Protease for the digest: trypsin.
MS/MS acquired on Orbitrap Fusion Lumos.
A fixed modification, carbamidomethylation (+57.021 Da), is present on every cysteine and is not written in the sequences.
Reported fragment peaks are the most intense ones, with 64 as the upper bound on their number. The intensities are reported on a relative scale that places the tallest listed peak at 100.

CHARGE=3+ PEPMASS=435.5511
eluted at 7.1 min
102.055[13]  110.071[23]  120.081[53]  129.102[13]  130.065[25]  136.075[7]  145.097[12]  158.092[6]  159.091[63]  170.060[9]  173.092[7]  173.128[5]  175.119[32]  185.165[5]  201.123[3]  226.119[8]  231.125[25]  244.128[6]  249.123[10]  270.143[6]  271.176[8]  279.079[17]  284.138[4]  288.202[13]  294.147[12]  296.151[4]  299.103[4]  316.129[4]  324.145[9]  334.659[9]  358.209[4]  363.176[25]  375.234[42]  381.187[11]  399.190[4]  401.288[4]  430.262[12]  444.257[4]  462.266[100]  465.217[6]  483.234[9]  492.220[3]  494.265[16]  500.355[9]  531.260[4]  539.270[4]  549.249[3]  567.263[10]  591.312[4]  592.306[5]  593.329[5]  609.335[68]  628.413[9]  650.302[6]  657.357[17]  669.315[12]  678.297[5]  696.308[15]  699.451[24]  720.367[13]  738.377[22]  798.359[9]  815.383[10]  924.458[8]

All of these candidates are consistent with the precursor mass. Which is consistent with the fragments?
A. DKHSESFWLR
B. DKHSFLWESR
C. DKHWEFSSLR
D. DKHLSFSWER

DKHWEFSSLR, option C.

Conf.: near certain, 99%
Peak annotations: 102.055 imm. E, 110.071 imm. H, 120.081 imm. F, 158.092 y1-NH3, 159.091 imm. W, 173.128 internal SL-CO, 175.119 y1, 201.123 internal SL, 226.119 b2-H2O, 244.128 b2, 271.176 y2-NH3, 284.138 b4^2, 288.202 y2, 296.151 internal HW-CO, 316.129 internal WE, 324.145 internal HW, 358.209 y3-NH3, 363.176 b3-H2O, 375.234 y3, 381.187 b3, 444.257 y4-H2O, 462.266 y4, 531.260 y8^2, 539.270 a4, 567.263 b4, 592.306 y5-NH3, 609.335 y5, 678.297 b5-H2O, 696.308 b5, 720.367 y6-H2O, 738.377 y6, 924.458 y7